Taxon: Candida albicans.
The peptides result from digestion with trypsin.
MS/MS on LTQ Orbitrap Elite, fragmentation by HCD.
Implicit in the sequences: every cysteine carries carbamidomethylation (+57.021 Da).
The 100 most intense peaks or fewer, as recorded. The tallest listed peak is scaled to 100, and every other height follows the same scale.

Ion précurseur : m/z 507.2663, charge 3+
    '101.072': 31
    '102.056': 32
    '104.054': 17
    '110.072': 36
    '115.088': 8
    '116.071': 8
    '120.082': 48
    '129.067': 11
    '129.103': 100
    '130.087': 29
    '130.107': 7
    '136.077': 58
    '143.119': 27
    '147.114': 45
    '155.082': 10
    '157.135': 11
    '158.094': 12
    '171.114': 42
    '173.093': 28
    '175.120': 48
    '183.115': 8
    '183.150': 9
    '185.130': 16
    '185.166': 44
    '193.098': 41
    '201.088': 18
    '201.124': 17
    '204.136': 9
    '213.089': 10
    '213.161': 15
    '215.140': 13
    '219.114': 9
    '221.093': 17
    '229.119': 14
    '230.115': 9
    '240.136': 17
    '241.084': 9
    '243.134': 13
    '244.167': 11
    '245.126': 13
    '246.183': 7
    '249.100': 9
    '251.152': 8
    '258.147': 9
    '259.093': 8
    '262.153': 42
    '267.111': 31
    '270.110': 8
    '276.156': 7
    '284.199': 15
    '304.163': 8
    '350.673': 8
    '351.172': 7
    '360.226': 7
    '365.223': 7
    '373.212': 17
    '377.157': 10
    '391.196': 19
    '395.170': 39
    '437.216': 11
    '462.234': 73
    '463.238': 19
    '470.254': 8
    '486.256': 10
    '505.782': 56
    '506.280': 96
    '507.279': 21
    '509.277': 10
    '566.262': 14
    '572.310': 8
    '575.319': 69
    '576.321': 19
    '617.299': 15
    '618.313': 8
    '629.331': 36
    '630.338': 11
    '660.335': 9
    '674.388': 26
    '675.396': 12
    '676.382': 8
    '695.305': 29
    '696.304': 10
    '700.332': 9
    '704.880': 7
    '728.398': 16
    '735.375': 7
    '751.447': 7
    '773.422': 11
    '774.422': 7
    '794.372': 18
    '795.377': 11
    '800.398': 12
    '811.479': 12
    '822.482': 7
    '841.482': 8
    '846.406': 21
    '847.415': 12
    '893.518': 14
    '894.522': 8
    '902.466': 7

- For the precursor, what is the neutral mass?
  1518.777 Da [(m/z − 1.00728) × 3].

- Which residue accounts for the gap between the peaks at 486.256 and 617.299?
  The residue matching the gap of 131.043 is methionine (M), residue mass 131.040.

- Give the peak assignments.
  y1 +R = 175.120, y2 +S = 262.153, y3 +E = 391.196, y4 +A = 462.234, y5 +I = 575.319, y6 +V = 674.388, b4 = 486.256, b5 +M = 617.299, b7 +TQ = 846.406, y1-NH3 = 158.094, y2-NH3 = 245.126, b6-H2O = 700.332, b6-H2O^2 = 350.673, internal-VIA = 284.199, imm(Q) = 101.072, imm(E) = 102.056, imm(M) = 104.054, b6-H2O^2 iso1 = 351.172, y4 iso1 = 463.238, y5 iso1 = 576.321, y6 iso1 = 675.396, b7 iso1 = 847.415

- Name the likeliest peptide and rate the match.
  KVEEMTQVIAESR
Match confidence: 98%
Other contenders: none found